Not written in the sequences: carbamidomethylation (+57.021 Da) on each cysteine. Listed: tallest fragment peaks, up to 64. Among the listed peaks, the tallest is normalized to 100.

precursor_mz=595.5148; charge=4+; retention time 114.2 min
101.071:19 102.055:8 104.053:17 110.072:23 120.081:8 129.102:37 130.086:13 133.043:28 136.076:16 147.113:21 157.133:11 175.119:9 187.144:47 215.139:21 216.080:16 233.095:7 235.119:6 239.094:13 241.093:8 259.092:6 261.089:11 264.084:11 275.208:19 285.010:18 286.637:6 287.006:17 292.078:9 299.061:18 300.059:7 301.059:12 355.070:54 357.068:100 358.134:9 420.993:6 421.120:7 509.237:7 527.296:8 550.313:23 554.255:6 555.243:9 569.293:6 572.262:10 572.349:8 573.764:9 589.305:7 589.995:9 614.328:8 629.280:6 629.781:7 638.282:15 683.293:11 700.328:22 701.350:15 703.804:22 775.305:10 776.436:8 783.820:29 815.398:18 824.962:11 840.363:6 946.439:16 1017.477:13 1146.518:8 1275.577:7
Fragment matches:
m/z 147.113: y1
m/z 275.208: y2
m/z 527.296: y4
m/z 614.328: y5
m/z 701.350: y6
m/z 815.398: y7
m/z 946.439: y8
m/z 1017.477: y9
m/z 509.237: y9++
m/z 1146.518: y10
m/z 573.764: y10++
m/z 638.282: y11++
m/z 703.804: y12++
m/z 783.820: y13++
m/z 840.363: y14++
m/z 215.139: b2
m/z 572.262: b5
m/z 700.328: b6
m/z 129.102: y1-H2O
m/z 130.086: y1-NH3
m/z 629.280: y11-H2O++
m/z 775.305: y13-NH3++
m/z 554.255: b5-H2O
m/z 555.243: b5-NH3
m/z 683.293: b6-NH3
m/z 187.144: a2
m/z 233.095: int. ME-CO
m/z 259.092: int. EE
m/z 261.089: int. ME
m/z 264.084: int. CM-CO
m/z 292.078: int. CM
m/z 358.134: int. QDN
m/z 421.120: int. CME
m/z 101.071: Q immonium
m/z 102.055: E immonium
m/z 104.053: M immonium
m/z 110.072: H immonium
m/z 133.043: C(cam) immonium
m/z 629.781: y11-H2O++ isotope
Suggested sequence: TLQDNQLCMEEAMNSSHDKK
Probability correct: 99%
Calculated mass: 2378.0301 Da
From protein: Polyamine-modulated factor 1-binding protein 1 (PMFBP1, Q8TBY8)
Protein positions: 39-58
Species: Homo sapiens
Order taken from the database: T1-L2, Q3-N5, H17-D18

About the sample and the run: The biological source of the sample is Homo sapiens. Conditions of this sample: material: ejaculated spermatozoa. Cleaved with trypsin. The method of fragmentation was HCD.